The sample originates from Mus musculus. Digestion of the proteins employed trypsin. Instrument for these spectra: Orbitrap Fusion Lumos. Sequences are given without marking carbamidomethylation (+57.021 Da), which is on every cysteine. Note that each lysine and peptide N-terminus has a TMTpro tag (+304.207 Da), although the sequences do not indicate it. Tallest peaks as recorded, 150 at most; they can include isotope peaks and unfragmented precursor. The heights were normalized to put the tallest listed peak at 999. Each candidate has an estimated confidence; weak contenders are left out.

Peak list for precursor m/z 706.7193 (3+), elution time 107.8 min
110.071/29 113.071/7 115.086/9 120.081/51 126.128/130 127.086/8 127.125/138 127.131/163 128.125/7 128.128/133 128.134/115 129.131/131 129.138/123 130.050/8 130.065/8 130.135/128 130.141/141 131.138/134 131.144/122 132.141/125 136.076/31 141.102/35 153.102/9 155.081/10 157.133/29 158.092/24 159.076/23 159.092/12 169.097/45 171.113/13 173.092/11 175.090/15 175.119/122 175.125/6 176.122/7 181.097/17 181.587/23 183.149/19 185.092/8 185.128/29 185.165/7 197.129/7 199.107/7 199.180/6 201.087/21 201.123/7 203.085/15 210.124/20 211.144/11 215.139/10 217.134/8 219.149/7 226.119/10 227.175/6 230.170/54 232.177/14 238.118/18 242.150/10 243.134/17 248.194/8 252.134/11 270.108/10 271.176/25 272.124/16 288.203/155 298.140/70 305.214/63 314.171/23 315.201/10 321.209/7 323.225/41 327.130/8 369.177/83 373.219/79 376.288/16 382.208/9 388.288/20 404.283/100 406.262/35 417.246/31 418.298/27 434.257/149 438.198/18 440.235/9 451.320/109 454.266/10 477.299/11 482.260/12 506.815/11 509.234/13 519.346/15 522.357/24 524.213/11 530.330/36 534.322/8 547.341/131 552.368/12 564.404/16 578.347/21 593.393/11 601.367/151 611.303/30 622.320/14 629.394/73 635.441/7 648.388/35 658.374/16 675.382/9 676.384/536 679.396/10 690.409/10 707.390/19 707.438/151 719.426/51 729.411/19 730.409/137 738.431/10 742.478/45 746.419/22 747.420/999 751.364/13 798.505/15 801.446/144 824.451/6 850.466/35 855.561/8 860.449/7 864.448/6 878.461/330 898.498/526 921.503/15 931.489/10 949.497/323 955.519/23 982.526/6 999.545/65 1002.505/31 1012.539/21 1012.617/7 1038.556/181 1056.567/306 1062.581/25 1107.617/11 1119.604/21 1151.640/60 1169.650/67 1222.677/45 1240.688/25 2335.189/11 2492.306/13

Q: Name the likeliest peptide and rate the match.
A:
#1 ELEAMALGTPAEAIEIR [99%]

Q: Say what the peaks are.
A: 747.420: b4; 676.384: b3; 898.498: y8; 878.461: b5; 949.497: b6; 1056.567: y10; 1038.556: y10-H2O; 127.131: reporter ion; 288.203: y2; 601.367: y5; 434.257: b1; 801.446: y7; 130.141: reporter ion; 127.125: reporter ion; 730.409: y6; 131.138: reporter ion; 128.128: reporter ion; 547.341: b2; 129.131: reporter ion; 126.128: reporter ion; 130.135: reporter ion; 132.141: reporter ion; 129.138: reporter ion; 131.144: reporter ion; 175.119: y1; 128.134: reporter ion; 369.177: int(PAEA); 298.140: int(PAE); 1169.650: y11; 999.545: y9; 305.214: cleaved tag; 1151.640: y11-H2O; 719.426: a4; 1222.677: y12-H2O; 169.097: int(PA); 530.330: y4; 648.388: a3; 850.466: a5; 406.262: a1; 141.102: int(PA-CO); 417.246: y3; 611.303: int(PAEAIE); 157.133: int(AL-CO); 185.128: int(AL); 1240.688: y12; 1062.581: b7; 271.176: y2-NH3; 158.092: y1-NH3; 314.171: int(LEA); 159.076: int(GT); 201.087: int(EA); 1119.604: b8; 729.411: b4-H2O; 243.134: int(LE); 181.097: int(TP-H2O); 272.124: int(AEA); 658.374: b3-H2O; 519.346: a2; 175.090: int(AM-CO); 921.503: a6; 203.085: int(AM); 171.113: int(LG); 482.260: int(PAEAI); 173.092: int(EA-CO); 242.150: int(ALG); 215.139: int(LE-CO); 931.489: b6-H2O; 128.125: reporter ion; 199.107: int(TP); 176.122: y1 isotope; 860.449: b5-H2O; 982.526: y9-NH3